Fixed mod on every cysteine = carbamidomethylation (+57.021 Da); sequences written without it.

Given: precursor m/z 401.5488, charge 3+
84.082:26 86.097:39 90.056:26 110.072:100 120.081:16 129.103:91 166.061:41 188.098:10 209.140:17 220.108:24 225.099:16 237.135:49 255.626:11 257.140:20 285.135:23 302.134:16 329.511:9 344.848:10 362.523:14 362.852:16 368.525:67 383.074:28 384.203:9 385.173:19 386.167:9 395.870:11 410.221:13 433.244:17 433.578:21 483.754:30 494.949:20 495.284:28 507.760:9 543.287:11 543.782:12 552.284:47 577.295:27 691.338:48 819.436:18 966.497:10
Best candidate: VHFKNTRETA
Estimated confidence: secure
Modified residues: none; Formula: C52H83N17O16; Error: +3.5 ppm; Matched intensity: 57%; Backbone bonds with an ion: 6 of 9; Source protein: Large ribosomal subunit protein uL22 (RPL17, P18621); Taxon: Homo sapiens; Measured neutral mass: 1201.625 Da
Explained peaks:
| m/z | ion |
|---|---|
| 84.082 | K-NH3 immonium |
| 90.056 | y1 |
| 110.072 | H immonium |
| 120.081 | F immonium |
| 209.140 | a2 |
| 237.135 | b2 |
| 257.140 | int(HF-CO) |
| 285.135 | int(HF) |
| 302.134 | y3-H2O |
| 368.525 | y9^3 |
| 384.203 | b3 |
| 395.870 | prec-NH3^3 |
| 410.221 | y7^2 |
| 433.244 | b7-H2O^2 |
| 483.754 | y8^2 |
| 552.284 | y9^2 |
| 577.295 | y5 |
| 691.338 | y6 |
| 819.436 | y7 |
| 966.497 | y8 |

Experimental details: Source organism: Homo sapiens. Experimental condition: material: glioblastoma cell line cells. How were the ions fragmented? By HCD.